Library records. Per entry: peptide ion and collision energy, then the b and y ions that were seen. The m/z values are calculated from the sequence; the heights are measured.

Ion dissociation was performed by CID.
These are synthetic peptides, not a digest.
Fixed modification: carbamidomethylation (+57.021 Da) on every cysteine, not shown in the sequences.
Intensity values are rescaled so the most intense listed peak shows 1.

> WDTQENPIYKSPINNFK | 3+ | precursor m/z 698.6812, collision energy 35
261.64: 0.02 (y4(2+)); 294.18: 0.01 (y2); 302.11: 0.11 (b2); 366.71: 0.04 (y6(2+)); 403.16: 0.07 (b3); 408.22: 0.03 (y3); 410.22: 0.03 (y7(2+)); 474.27: 0.18 (y8(2+))
522.27: 0.06 (y4); 531.22: 0.09 (b4); 555.80: 0.10 (y9(2+)); 612.34: 0.08 (y10(2+)); 638.30: 0.02 (b10(2+)); 660.26: 0.06 (b5); 660.87: 0.31 (y11(2+)); 681.82: 0.47 (b11(2+))
717.89: 0.32 (y12(2+)); 732.40: 0.46 (y6); 774.31: 0.06 (b6); 782.41: 0.39 (y13(2+)); 786.89: 0.02 (b13(2+)); 819.44: 0.26 (y7); 846.44: 0.22 (y14(2+)); 871.36: 0.03 (b7)
896.97: 1.00 (y15(2+)); 900.93: 0.03 (b15(2+)); 947.53: 0.01 (y8); 954.48: 0.25 (y16(2+)); 974.47: 0.05 (b16(2+)); 984.44: 0.04 (b8); 1110.59: 0.03 (y9); 1147.51: 0.03 (b9)
1223.68: 0.01 (y10)

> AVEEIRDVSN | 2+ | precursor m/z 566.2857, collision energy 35
171.11: 0.03 (b2); 220.09: 0.33 (y2); 300.16: 0.04 (b3); 319.16: 0.02 (y3); 407.21: 0.02 (b7(2+)); 416.71: 0.01 (y7(2+)); 429.20: 0.10 (b4); 434.19: 0.07 (y4)
456.74: 0.06 (b8(2+)); 481.23: 0.20 (y8(2+)); 500.26: 0.24 (b9(2+)); 530.77: 0.03 (y9(2+)); 542.28: 0.14 (b5); 590.29: 0.27 (y5); 698.38: 0.12 (b6); 703.37: 0.16 (y6)
813.41: 0.05 (b7); 832.42: 0.14 (y7); 912.48: 1.00 (b8); 961.46: 0.25 (y8); 999.51: 0.47 (b9)

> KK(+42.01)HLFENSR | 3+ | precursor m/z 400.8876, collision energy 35
175.12: 0.02 (y1); 188.60: 0.01 (y3(2+)); 218.64: 0.06 (b3(2+)); 262.15: 0.06 (y2); 275.18: 0.17 (b4(2+)); 299.21: 0.05 (b2); 326.66: 0.28 (y5(2+)); 348.71: 0.44 (b5(2+))
376.19: 0.29 (y3); 383.20: 0.43 (y6(2+)); 413.23: 0.09 (b6(2+)); 436.27: 0.61 (b3); 451.73: 0.04 (y7(2+)); 470.26: 0.03 (b7(2+)); 505.24: 1.00 (y4); 513.77: 0.02 (b8(2+))
536.78: 0.11 (y8(2+)); 549.35: 0.24 (b4); 652.30: 0.49 (y5); 696.42: 0.01 (b5); 765.39: 0.04 (y6)

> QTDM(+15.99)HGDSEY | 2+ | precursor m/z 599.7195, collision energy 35
182.08: 0.33 (y1); 230.11: 0.04 (b2); 311.12: 0.07 (y2); 315.12: 0.02 (b5(2+)); 343.63: 0.01 (b6(2+)); 345.14: 0.05 (b3); 398.16: 0.14 (y3); 427.65: 0.06 (y7(2+))
444.66: 0.03 (b8(2+)); 485.17: 0.10 (y8(2+)); 492.18: 0.15 (b4); 509.18: 1.00 (b9(2+)); 513.18: 0.03 (y4); 535.69: 0.07 (y9(2+)); 570.20: 0.11 (y5); 629.23: 0.05 (b5)
686.26: 0.03 (b6); 707.26: 0.04 (y6); 801.28: 0.11 (b7); 854.30: 0.12 (y7); 888.32: 0.11 (b8); 969.33: 0.13 (y8); 1017.36: 0.13 (b9); 1070.37: 0.03 (y9)

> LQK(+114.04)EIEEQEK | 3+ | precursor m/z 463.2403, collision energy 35
147.11: 0.02 (y1); 242.15: 0.23 (b2); 242.65: 0.06 (b3(2+)); 267.13: 0.02 (y4(2+)); 276.16: 0.04 (y2); 307.17: 0.14 (b4(2+)); 331.65: 0.09 (y5(2+)); 363.71: 0.40 (b5(2+))
388.20: 0.24 (y6(2+)); 404.21: 0.07 (y3); 428.23: 0.25 (b6(2+)); 452.72: 0.02 (y7(2+)); 484.29: 0.06 (b3); 492.75: 0.04 (b7(2+)); 533.26: 0.52 (y4); 556.78: 0.06 (b8(2+))
573.79: 1.00 (y8(2+)); 613.33: 0.24 (b4); 621.30: 0.04 (b9(2+)); 637.81: 0.33 (y9(2+)); 662.30: 0.78 (y5); 726.41: 0.11 (b5); 775.38: 0.12 (y6); 855.46: 0.01 (b6)
904.43: 0.01 (y7)

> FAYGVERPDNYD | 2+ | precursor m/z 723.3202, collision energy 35
219.11: 0.02 (b2); 297.11: 0.09 (y2); 382.18: 0.06 (b3); 411.15: 0.04 (y3); 439.20: 0.07 (b4); 504.23: 0.02 (y8(2+)); 518.25: 0.02 (b9(2+)); 526.18: 0.01 (y4)
538.27: 0.21 (b5); 575.27: 0.13 (b10(2+)); 614.27: 0.77 (y10(2+)); 623.23: 0.44 (y5); 649.79: 0.06 (y11(2+)); 656.80: 1.00 (b11(2+)); 667.31: 0.15 (b6); 779.33: 0.29 (y6)
823.41: 0.50 (b7); 908.37: 0.53 (y7); 1007.44: 0.10 (y8); 1035.49: 0.05 (b9); 1064.46: 0.28 (y9); 1149.53: 0.18 (b10); 1227.53: 0.11 (y10)